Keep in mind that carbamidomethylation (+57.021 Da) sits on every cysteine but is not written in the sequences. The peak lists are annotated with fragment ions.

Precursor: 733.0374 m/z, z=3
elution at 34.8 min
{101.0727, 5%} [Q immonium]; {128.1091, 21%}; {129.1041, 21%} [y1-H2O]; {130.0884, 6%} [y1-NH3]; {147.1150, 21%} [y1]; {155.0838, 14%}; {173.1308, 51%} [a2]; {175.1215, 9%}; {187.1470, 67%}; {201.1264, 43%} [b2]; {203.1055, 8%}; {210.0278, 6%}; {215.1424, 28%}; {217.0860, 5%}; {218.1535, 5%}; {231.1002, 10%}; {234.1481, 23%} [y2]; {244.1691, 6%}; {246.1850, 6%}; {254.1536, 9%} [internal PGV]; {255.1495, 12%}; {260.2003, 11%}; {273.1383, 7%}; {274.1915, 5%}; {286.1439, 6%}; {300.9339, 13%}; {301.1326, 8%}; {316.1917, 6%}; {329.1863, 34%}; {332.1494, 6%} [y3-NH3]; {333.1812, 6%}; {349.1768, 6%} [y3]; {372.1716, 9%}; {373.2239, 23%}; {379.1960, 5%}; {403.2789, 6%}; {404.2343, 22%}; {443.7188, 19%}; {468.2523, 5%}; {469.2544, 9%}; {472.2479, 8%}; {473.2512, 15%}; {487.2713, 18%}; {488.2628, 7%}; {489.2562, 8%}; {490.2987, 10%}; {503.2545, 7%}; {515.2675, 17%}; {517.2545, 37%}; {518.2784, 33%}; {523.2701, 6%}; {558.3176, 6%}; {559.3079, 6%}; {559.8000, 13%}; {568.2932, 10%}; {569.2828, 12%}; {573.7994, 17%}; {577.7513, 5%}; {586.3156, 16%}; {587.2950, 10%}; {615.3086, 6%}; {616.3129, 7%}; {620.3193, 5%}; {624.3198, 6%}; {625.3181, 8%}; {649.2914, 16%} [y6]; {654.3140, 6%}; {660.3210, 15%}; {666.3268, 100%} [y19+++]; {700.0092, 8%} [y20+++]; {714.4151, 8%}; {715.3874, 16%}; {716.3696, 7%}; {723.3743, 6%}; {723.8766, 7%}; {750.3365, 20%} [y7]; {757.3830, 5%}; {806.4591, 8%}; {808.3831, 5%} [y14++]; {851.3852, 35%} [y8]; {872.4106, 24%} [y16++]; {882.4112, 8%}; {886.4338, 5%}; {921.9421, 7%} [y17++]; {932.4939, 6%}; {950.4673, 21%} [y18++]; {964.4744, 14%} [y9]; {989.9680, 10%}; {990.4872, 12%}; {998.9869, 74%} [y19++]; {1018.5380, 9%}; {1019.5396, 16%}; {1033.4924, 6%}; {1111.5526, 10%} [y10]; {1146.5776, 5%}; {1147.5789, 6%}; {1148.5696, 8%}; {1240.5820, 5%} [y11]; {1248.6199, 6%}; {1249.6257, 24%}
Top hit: VTPGVGAHTHEFITTGQDDSK - 90%
Chemical formula: C94H145N27O34
Precursor error: +20.8 ppm
Explained intensity: 38%
Protein: Diaminopimelate decarboxylase (lysA, A0A1D2KJ48)
Location: 156-176
Order taken from the database: G6-A7, H8-H10, G16-D18
Further peaks fit a co-eluting peptide: TITESNNNVTEIK (2+), giving 215.1424 = b2, 260.2003 = y2, 316.1917 = b3, 1018.5380 = y9, 1147.5789 = y10, 1248.6199 = y11

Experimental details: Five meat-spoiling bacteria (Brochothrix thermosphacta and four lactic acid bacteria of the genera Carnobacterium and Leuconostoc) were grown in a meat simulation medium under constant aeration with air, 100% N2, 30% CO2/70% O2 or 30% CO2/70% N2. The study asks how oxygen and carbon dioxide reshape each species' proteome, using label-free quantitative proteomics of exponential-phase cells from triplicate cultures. enzyme=trypsin. Fragmentation: HCD; instrument: Q Exactive HF-X.